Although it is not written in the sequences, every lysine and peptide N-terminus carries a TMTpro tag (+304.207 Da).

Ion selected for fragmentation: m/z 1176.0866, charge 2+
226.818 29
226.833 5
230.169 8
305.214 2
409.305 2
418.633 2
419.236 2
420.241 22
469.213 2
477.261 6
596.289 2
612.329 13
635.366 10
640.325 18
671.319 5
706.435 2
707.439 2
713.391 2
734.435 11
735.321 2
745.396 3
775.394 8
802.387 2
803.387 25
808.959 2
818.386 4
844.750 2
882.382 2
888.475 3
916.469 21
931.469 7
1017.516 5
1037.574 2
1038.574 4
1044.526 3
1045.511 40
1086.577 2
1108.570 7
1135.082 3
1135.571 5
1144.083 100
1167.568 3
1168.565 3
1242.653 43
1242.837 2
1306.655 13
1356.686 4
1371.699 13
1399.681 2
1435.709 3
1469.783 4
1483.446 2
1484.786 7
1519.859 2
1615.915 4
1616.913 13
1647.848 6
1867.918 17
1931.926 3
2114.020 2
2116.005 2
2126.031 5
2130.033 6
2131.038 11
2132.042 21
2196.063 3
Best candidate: DGYYLEPTILFGQNNM(ox)R 0.99
Modified residues: oxidation on M16 | Cleavages seen: 9 of 16 | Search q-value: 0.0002 | Measured neutral mass: 2350.159 Da
Explained peaks: {"735.321": "y_6", "882.382": "y_7", "1306.655": "y_11", "1435.709": "y_12", "1931.926": "y_16", "420.241": "b_1", "477.261": "b_2", "640.325": "b_3", "803.387": "b_4", "916.469": "b_5", "1045.511": "b_6", "1356.686": "b_9", "1469.783": "b_10", "671.319": "y_6-CH4SO", "818.386": "y_7-CH4SO", "931.469": "y_8-CH4SO", "1242.653": "y_11-CH4SO", "1371.699": "y_12-CH4SO", "1484.786": "y_13-CH4SO", "1647.848": "y_14-CH4SO", "1867.918": "y_16-CH4SO", "612.329": "a_3", "775.394": "a_4", "888.475": "a_5", "1017.516": "a_6", "1144.083": "parent-CH4SO(2+)", "1167.568": "parent-NH3(2+)", "305.214": "tag ion"}

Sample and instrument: The protein sample was treated with trypsin for digestion. The instrument was Orbitrap Fusion Lumos.